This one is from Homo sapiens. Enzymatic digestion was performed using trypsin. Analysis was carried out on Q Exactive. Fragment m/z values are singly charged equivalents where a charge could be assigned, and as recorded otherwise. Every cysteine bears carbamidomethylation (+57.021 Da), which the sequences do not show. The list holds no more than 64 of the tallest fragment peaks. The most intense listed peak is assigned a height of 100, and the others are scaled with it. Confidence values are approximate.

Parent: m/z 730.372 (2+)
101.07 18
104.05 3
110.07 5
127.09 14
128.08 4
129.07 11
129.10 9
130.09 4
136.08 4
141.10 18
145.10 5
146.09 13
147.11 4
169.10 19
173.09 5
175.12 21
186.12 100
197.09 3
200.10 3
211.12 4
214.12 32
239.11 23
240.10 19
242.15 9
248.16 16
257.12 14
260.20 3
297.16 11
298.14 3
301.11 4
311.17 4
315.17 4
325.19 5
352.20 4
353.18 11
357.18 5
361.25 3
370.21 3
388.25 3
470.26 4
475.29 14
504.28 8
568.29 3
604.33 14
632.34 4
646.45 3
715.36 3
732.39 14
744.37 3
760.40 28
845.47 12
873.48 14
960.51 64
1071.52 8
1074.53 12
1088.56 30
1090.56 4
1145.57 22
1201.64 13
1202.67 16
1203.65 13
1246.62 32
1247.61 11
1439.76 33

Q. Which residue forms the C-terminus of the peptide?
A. K, lysine.

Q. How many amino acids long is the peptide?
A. Residues: 13.

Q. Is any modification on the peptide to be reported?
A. None.

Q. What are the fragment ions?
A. 147.11 (y_1 +K); 248.16 (y_2 +T); 361.25 (y_3 +I); 475.29 (y_4 +N); 604.33 (y_5 +E); 732.39 (y_6 +Q); 845.47 (y_7 +L); 1074.53 (y_9 +ND); 1145.57 (y_10 +A); 1246.62 (y_11 +T); 214.12 (b_2 +NV); 315.17 (b_3 +T); 129.10 (y_1-H2O); 130.09 (y_1-NH3); 715.36 (y_6-NH3); 197.09 (b_2-NH3); 297.16 (b_3-H2O); 298.14 (b_3-NH3); 186.12 (a_2); 145.10 (internal-TA-CO); 173.09 (internal-TA); 242.15 (internal-LQ); 301.11 (internal-AND); 357.18 (internal-DLQ); 101.07 (immonium Q)

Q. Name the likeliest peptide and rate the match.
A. NVTANDLQENITK - 0.99

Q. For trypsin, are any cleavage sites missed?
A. The peptide contains none.

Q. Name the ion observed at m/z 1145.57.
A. m/z 1145.57 corresponds to y_10, i.e. the last 10 residues (ANDLQENITK), charge 1+.